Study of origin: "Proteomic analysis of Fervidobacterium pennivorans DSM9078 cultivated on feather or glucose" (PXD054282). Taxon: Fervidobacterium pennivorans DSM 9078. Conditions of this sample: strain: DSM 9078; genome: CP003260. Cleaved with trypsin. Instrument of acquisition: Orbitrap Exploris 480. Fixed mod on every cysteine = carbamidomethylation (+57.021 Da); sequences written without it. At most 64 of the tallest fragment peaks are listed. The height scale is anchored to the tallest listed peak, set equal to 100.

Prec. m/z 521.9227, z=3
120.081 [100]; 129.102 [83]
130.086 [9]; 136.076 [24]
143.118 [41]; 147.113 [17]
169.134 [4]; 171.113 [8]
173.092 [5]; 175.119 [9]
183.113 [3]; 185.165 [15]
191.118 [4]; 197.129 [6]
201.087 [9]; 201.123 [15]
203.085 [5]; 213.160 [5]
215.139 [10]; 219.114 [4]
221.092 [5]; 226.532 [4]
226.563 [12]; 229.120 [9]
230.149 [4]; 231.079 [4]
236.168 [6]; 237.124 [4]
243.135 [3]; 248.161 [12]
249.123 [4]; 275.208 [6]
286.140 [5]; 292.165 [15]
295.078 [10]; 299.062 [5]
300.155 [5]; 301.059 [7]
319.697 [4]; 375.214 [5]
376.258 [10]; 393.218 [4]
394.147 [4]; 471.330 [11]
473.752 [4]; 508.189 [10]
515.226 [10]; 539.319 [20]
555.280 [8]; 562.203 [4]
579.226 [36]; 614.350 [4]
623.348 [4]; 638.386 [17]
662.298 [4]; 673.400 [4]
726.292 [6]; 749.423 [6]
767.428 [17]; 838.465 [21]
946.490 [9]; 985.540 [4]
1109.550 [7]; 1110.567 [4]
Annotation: [(147.113, "y1"), (248.161, "y2"), (376.258, "y3"), (539.319, "y4"), (638.386, "y5"), (319.697, "y5^2"), (767.428, "y6"), (838.465, "y7"), (985.540, "y8"), (295.078, "b2"), (394.147, "b3"), (508.189, "b4"), (579.226, "b5"), (726.292, "b6"), (129.102, "y1-18"), (130.086, "y1-17"), (230.149, "y2-18"), (749.423, "y6-18"), (375.214, "y6-18^2"), (231.079, "b2-64"), (515.226, "b5-64"), (562.203, "b5-17"), (662.298, "b6-64"), (173.092, "int. AE-28"), (191.118, "int. AF-28"), (201.087, "int. AE"), (201.123, "int. EV-28"), (219.114, "int. AF"), (229.120, "int. EV"), (292.165, "int. YK"), (300.155, "int. AEV"), (120.081, "imm F"), (136.076, "imm Y")]
Best hit: M[Oxidation]M[Oxidation]VNAFAEVYKTK, 99%
Mods: oxidation on M1 and oxidation on M2 | Formula: C69H110N16O21S2 | Calculated mass: 1562.7473 Da | Mass error: -0.6 ppm | Share of listed intensity explained: 69% | Cleavages seen: 11 of 12 | From protein: Glutamate dehydrogenase (Ferpe_1357, H9UD41) | Neutral mass: 1562.746 Da | Residues whose order the peaks leave open: none